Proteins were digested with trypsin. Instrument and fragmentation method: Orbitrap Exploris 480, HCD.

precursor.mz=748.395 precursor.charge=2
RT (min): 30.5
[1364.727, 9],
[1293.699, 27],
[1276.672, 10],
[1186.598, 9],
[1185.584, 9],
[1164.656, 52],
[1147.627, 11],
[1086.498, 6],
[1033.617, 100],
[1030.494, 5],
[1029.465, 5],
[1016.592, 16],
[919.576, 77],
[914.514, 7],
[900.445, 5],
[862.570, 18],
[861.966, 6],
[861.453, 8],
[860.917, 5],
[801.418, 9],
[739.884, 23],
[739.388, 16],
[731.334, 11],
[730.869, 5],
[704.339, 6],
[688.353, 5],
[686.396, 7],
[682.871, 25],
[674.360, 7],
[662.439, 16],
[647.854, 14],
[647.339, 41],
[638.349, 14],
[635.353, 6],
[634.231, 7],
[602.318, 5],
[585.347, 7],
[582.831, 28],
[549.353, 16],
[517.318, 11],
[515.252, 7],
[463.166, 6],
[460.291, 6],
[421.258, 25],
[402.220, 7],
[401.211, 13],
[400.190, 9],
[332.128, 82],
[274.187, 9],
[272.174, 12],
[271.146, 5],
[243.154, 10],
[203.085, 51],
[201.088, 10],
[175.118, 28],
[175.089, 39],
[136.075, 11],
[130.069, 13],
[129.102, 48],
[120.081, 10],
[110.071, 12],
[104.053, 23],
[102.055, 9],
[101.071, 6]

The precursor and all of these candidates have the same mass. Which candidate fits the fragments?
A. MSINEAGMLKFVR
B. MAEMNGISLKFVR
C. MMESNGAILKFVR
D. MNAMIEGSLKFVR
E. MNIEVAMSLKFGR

Which one? B, MAEMNGISLKFVR. Matching b and y ions: 7 for A, 18 for B, 7 for C, 7 for D and 3 for E.

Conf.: 99%
Peak assignments:
- immonium E, 102.06
- immonium M, 104.05
- immonium F, 120.08
- a2, 175.09
- y1, 175.12
- int AE, 201.09
- b2, 203.09
- y2, 274.19
- b3, 332.13
- y3, 421.26
- y8++, 460.29
- b4, 463.17
- y9++, 517.32
- y4, 549.35
- y10++, 582.83
- b6, 634.23
- y11-H2O++, 638.35
- y5, 662.44
- y12-NH3++, 674.36
- y12++, 682.87
- prec-H2O++, 739.39
- prec-NH3++, 739.88
- y8, 919.58
- y9-NH3, 1016.59
- y9, 1033.62
- y10-NH3, 1147.63
- y10, 1164.66
- y11-NH3, 1276.67
- y11, 1293.70
- y12, 1364.73